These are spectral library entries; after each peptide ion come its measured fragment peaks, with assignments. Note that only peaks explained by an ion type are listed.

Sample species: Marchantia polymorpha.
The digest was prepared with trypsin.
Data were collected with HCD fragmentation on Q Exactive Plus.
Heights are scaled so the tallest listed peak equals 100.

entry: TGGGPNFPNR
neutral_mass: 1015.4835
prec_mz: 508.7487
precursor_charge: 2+
mzs: [127.087, 131.081, 155.081, 159.076, 175.119, 198.087, 212.102, 216.098, 245.124, 255.108, 269.123, 273.118, 289.162, 359.169, 364.179, 369.187, 372.692, 386.214, 392.689, 401.202, 458.224, 467.190, 499.741, 516.258, 533.282, 613.271, 630.299, 647.323, 744.377, 801.398, 825.351, 858.419, 915.440]
intensities: [5, 18, 4, 32, 20, 9, 17, 12, 4, 6, 7, 11, 7, 5, 14, 9, 52, 100, 4, 10, 3, 8, 7, 3, 37, 3, 4, 23, 39, 19, 17, 34, 18]
ion: ["internal GP-CO", "a(2)", "internal GP", "b(2)", "y(1)", "b(3)-H2O", "internal PN", "b(3)", "a(4)", "b(4)-H2O", "internal GPN", "b(4)", "y(2)", "internal PNF", "y(6)-NH3++", "y(3)-NH3", "y(6)++", "y(3)", "y(7)-NH3++", "y(7)++", "y(9)++", "b(6)-NH3", "parent-H2O++", "y(4)-NH3", "y(4)", "b(7)-H2O", "y(5)-NH3", "y(5)", "y(6)", "y(7)", "b(9)-NH3", "y(8)", "y(9)"]
Certainty: secure, 99%

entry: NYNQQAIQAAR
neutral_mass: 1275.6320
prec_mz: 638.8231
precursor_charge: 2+
mzs: [101.071, 136.075, 175.119, 243.108, 246.155, 250.118, 257.124, 261.086, 278.113, 317.192, 371.166, 375.129, 392.155, 427.241, 445.252, 503.189, 520.213, 558.335, 629.371, 631.241, 719.306, 740.403, 757.432, 868.458, 885.489, 999.533]
intensities: [7, 50, 22, 13, 14, 100, 4, 11, 49, 25, 7, 9, 12, 5, 46, 4, 11, 38, 75, 5, 7, 7, 64, 10, 46, 69]
ion: ["immonium Q", "immonium Y", "y(1)", "internal NQ", "y(2)", "a(2)", "internal QQ", "b(2)-NH3", "b(2)", "y(3)", "internal NQQ", "b(3)-NH3", "b(3)", "y(4)-H2O", "y(4)", "b(4)-NH3", "b(4)", "y(5)", "y(6)", "b(5)-NH3", "b(6)", "y(7)-NH3", "y(7)", "y(8)-NH3", "y(8)", "y(9)"]
Certainty: secure, 99%

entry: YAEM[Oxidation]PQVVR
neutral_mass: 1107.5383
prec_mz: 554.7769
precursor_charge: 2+
mzs: [101.071, 102.055, 104.053, 136.075, 175.119, 183.076, 201.087, 207.112, 226.118, 235.107, 259.074, 274.187, 277.084, 299.686, 325.186, 330.110, 341.205, 348.120, 364.149, 373.204, 373.255, 501.314, 511.184, 522.776, 546.260, 581.339, 598.366, 681.403, 745.396, 810.443, 856.430, 874.443, 881.481, 945.480]
intensities: [2, 3, 2, 66, 15, 6, 5, 44, 4, 35, 9, 7, 11, 15, 3, 3, 3, 4, 21, 6, 5, 4, 6, 17, 2, 4, 100, 11, 21, 20, 2, 23, 10, 11]
ion: ["immonium Q", "immonium E", "immonium M", "immonium Y", "y(1)", "internal AE-H2O", "internal AE", "a(2)", "internal PQ", "b(2)", "internal EM[Oxidation]-H2O", "y(2)", "internal EM[Oxidation]", "y(5)++", "internal PQV", "internal AEM[Oxidation]-H2O", "y(6)-CH4SO++", "internal AEM[Oxidation]", "b(3)", "y(6)++", "y(3)", "y(4)", "b(4)", "parent-CH4SO++", "parent-NH3++", "y(5)-NH3", "y(5)", "y(6)-CH4SO", "y(6)", "y(7)-CH4SO", "y(7)-H2O", "y(7)", "y(8)-CH4SO", "y(8)"]
Certainty: secure, 99%

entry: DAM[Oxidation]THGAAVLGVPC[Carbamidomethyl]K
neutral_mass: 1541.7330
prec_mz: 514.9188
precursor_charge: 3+
mzs: [129.102, 130.086, 143.118, 147.113, 159.076, 171.113, 187.071, 230.095, 258.090, 307.142, 337.188, 386.155, 404.195, 503.263, 560.285, 629.230, 673.369, 700.269, 707.310, 753.303, 771.307, 842.376, 870.376]
intensities: [11, 4, 6, 8, 15, 5, 13, 5, 24, 12, 4, 5, 100, 7, 37, 4, 18, 14, 7, 3, 44, 3, 30]
ion: ["y(1)-H2O", "y(1)-NH3", "internal AV-CO", "y(1)", "a(2)", "internal AV", "b(2)", "internal PC[Carbamidomethyl]-CO", "internal PC[Carbamidomethyl]", "y(2)", "y(6)++", "b(8)++", "y(3)", "y(4)", "y(5)", "b(6)", "y(6)", "b(7)", "b(8)-CH4SO", "b(8)-H2O", "b(8)", "a(9)", "b(9)"]
Certainty: secure, 99%

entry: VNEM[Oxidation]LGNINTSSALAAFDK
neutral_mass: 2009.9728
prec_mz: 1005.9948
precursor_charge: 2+
mzs: [129.102, 130.086, 147.112, 214.118, 233.131, 244.092, 259.073, 261.126, 262.139, 277.084, 285.155, 326.135, 343.160, 372.157, 373.117, 390.168, 391.127, 409.208, 473.169, 480.245, 490.195, 504.209, 539.283, 551.281, 575.285, 586.254, 596.300, 603.278, 660.302, 664.365, 710.340, 735.404, 757.317, 774.343, 822.432, 870.400, 887.426, 909.467, 973.994, 1010.512, 1106.543, 1107.535, 1124.555, 1237.640, 1351.681, 1391.684, 1408.703, 1504.764, 1521.786]
intensities: [8, 6, 17, 29, 7, 10, 10, 9, 31, 21, 6, 6, 39, 9, 6, 6, 32, 51, 11, 61, 40, 16, 7, 61, 19, 7, 6, 21, 9, 26, 6, 16, 14, 13, 20, 11, 22, 29, 14, 32, 8, 14, 100, 39, 25, 10, 84, 6, 35]
ion: ["y(1)-H2O", "y(1)-NH3", "y(1)", "b(2)", "internal M[Oxidation]L-CO", "internal NE", "internal EM[Oxidation]-H2O", "internal M[Oxidation]L", "y(2)", "internal EM[Oxidation]", "internal LGN", "b(3)-NH3", "b(3)", "internal EM[Oxidation]L-H2O", "internal NEM[Oxidation]-H2O", "internal EM[Oxidation]L", "internal NEM[Oxidation]", "y(3)", "b(4)-NH3", "y(4)", "b(4)", "internal NEM[Oxidation]L", "b(5)-CH4SO", "y(5)", "a(5)", "b(5)-NH3", "b(6)-CH4SO", "b(5)", "b(6)", "y(6)", "b(7)-CH4SO", "y(7)", "b(7)-NH3", "b(7)", "y(8)", "b(8)-NH3", "b(8)", "y(9)", "parent-CH4SO++", "y(10)", "y(11)-H2O", "y(11)-NH3", "y(11)", "y(12)", "y(13)", "y(14)-NH3", "y(14)", "y(15)-NH3", "y(15)"]
Certainty: secure, 99%